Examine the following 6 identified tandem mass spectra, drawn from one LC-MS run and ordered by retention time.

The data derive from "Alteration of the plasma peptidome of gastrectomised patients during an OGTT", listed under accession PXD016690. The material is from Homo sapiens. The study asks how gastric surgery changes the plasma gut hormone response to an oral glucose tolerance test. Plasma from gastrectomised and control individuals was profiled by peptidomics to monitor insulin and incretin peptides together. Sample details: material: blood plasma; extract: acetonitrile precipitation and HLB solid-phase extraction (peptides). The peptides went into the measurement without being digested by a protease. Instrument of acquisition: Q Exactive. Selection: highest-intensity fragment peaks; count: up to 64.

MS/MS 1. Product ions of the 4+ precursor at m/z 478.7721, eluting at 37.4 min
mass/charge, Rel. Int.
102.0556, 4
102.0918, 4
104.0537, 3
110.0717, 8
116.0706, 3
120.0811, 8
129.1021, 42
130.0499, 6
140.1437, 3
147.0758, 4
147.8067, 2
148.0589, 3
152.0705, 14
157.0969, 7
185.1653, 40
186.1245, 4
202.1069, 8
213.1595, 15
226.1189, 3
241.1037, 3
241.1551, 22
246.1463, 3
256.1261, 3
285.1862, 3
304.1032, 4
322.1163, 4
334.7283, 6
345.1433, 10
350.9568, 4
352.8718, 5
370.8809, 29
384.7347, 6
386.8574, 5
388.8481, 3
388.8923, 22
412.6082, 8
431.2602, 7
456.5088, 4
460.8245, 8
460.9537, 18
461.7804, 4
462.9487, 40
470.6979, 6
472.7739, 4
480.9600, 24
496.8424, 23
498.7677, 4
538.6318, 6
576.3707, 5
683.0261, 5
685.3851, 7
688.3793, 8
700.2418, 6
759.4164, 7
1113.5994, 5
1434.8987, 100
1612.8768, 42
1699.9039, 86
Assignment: VLSPADKTNVKAAWGKVGA
Assignment confidence: strong, 90%
Fragment matches:
y2 147.0758
a2 185.1653
b2 213.1595
y3 246.1463
y5 431.2602
y7 688.3793
y8 759.4164
y16 1612.8768
y17 1699.9039

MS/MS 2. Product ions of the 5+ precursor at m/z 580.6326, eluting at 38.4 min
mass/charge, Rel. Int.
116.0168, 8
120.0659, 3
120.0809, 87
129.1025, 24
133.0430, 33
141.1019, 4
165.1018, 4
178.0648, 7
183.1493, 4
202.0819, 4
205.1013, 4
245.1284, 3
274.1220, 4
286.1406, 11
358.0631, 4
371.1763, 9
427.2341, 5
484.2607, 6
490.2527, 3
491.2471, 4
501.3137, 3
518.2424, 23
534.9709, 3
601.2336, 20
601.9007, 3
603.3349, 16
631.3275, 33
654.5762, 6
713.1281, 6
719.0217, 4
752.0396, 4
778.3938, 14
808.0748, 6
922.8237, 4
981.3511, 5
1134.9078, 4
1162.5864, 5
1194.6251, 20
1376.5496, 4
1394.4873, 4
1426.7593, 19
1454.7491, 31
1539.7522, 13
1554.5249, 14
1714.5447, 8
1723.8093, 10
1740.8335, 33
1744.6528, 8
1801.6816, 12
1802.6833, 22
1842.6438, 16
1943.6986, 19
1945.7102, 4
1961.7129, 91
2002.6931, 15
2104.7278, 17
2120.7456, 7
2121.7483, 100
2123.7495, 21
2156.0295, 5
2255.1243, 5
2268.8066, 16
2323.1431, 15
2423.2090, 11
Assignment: FPIC[+57.0215]IFC[+57.0215]C[+57.0215]GC[+57.0215]C[+57.0215]HRSKC[+57.0215]GMC[+57.0215]C[+57.0215]KT
Assignment confidence: strong, 90%
Fragment matches:
y1 120.0659
imm. F 120.0809
imm. C(cam) 133.0430
b2 245.1284
int. IC[+57.0215] 274.1220
int. PIC[+57.0215] 371.1763
int. PIC[+57.0215]I 484.2607
b4 518.2424
y14³⁺ 601.2336
a5 603.3349
b5 631.3275
y15³⁺ 654.5762
b6 778.3938
y15²⁺ 981.3511
y17²⁺ 1134.9078
y13 1744.6528
y14 1801.6816
y14 iso1 1802.6833
y15-H2O 1943.6986
y15 1961.7129
y16-NH3 2104.7278
y16 2121.7483
y17 2268.8066

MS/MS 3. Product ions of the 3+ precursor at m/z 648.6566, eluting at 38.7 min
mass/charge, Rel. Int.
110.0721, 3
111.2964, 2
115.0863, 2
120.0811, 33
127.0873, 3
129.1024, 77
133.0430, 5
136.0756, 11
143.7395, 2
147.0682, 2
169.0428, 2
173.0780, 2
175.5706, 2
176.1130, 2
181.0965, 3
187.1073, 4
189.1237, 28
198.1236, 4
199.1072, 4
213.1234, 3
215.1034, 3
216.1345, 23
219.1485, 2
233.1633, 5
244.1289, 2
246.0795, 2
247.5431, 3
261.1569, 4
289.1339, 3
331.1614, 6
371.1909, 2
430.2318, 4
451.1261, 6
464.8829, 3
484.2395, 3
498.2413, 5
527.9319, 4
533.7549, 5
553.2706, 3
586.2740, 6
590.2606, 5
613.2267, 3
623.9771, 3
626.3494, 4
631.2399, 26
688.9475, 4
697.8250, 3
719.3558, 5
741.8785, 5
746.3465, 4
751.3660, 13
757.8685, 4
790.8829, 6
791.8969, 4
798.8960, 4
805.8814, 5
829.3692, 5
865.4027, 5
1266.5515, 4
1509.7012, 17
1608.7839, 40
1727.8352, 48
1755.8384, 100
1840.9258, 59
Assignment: SKDVC[+57.0215]KNYAEAKDVFLG
Assignment confidence: very strong, 99%
Fragment matches:
imm. F 120.0811
imm. C(cam) 133.0430
imm. Y 136.0756
int. DV-CO 187.1073
y2 189.1237
b2-H2O 198.1236
b2-NH3 199.1072
int. DV 215.1034
b2 216.1345
int. KD 244.1289
int. C[+57.0215]K 289.1339
b3 331.1614
b4 430.2318
b9²⁺ 533.7549
b5 590.2606
b13-H2O²⁺ 746.3465
y13²⁺ 757.8685
y14-NH3²⁺ 798.8960
b13 1509.7012
b14 1608.7839
a15 1727.8352
b15 1755.8384

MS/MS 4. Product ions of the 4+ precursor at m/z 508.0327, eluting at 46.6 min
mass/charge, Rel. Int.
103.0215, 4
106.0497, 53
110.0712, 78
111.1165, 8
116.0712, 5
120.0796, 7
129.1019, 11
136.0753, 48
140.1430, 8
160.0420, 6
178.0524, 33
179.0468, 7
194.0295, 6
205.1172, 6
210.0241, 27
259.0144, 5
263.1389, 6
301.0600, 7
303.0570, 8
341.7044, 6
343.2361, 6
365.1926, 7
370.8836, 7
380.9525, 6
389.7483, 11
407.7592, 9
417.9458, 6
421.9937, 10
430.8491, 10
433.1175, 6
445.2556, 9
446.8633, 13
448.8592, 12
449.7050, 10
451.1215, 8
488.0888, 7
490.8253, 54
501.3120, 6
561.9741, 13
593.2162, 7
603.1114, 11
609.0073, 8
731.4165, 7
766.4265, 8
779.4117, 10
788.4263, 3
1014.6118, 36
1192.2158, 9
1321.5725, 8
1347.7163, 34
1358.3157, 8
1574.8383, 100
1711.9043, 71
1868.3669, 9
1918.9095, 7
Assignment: RTLKLTTPTYGDLNHLVS
Assignment confidence: strong, 90%
Fragment matches:
y1 106.0497
imm. H 110.0712
imm. Y 136.0753
y2 205.1172
int. LNH 365.1926
b7²⁺ 407.7592
b16³⁺ 609.0073
y7-H2O 779.4117
b12 1347.7163
b14 1574.8383
b15 1711.9043

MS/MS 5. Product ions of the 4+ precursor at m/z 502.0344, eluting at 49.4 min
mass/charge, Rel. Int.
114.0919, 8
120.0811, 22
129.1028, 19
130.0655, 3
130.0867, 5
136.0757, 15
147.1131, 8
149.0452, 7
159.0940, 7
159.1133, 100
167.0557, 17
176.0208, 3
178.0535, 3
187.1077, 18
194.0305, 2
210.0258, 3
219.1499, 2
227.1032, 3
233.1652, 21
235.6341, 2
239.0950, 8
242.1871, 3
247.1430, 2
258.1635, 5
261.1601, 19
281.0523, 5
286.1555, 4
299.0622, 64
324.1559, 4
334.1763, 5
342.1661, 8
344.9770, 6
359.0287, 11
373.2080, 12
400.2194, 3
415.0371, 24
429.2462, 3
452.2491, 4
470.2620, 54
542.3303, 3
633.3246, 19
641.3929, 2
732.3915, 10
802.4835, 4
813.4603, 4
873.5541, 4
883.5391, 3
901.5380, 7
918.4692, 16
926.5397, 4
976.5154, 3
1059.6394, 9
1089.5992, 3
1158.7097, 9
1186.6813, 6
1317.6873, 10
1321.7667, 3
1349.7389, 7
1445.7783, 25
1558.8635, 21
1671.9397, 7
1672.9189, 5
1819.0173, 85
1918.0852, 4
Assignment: SVFLIKGDKVWVYPPEK
Assignment confidence: very strong, 99%
Fragment matches:
imm. F 120.0811
y1-H2O 129.1028
y1-NH3 130.0867
imm. Y 136.0757
y1 147.1131
imm. W 159.0940
a2 159.1133
b2 187.1077
int. VF-CO 219.1499
int. PE 227.1032
int. FL-CO 233.1652
y4²⁺ 235.6341
int. IK 242.1871
int. VF 247.1430
int. FL 261.1601
int. VW 286.1555
int. PPE 324.1559
b3 334.1763
y3 373.2080
int. GDKV 400.2194
b4-H2O 429.2462
y4-H2O 452.2491
y4 470.2620
b5-H2O 542.3303
y5 633.3246
y6 732.3915
y7 918.4692
y11 1317.6873
y12 1445.7783
y13 1558.8635
y14 1671.9397
y15 1819.0173
y16 1918.0852

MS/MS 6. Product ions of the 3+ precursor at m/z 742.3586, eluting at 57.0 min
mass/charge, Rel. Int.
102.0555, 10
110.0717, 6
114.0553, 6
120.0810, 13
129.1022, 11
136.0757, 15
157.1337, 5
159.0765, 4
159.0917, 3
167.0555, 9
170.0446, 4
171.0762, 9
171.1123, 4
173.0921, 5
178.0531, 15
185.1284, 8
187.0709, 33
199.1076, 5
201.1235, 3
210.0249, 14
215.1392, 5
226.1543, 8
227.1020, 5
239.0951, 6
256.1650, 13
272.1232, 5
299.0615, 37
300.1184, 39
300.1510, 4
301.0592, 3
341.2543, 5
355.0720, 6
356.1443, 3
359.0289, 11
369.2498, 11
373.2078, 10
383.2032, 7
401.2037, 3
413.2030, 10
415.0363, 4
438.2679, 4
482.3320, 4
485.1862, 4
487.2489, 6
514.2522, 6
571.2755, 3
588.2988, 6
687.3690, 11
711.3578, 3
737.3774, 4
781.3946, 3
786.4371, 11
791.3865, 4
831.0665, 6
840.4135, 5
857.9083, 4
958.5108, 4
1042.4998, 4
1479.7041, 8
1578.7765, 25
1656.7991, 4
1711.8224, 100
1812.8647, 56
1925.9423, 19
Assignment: [+42.0106]-AGELTPEEEAQYKKAFSAVD
Assignment confidence: strong, 90%
Fragment matches:
imm. E 102.0555
b1 114.0553
imm. F 120.0810
imm. Y 136.0757
int. SA 159.0765
b2 171.0762
int. AV 171.1123
int. GE 187.0709
int. TP 199.1076
int. LT 215.1392
int. PE 227.1020
a3 272.1232
b3 300.1184
int. PEE 356.1443
int. GELT 401.2037
b4 413.2030
int. PEEE 485.1862
b5 514.2522
y7 737.3774
y15 1711.8224
y16 1812.8647
y17 1925.9423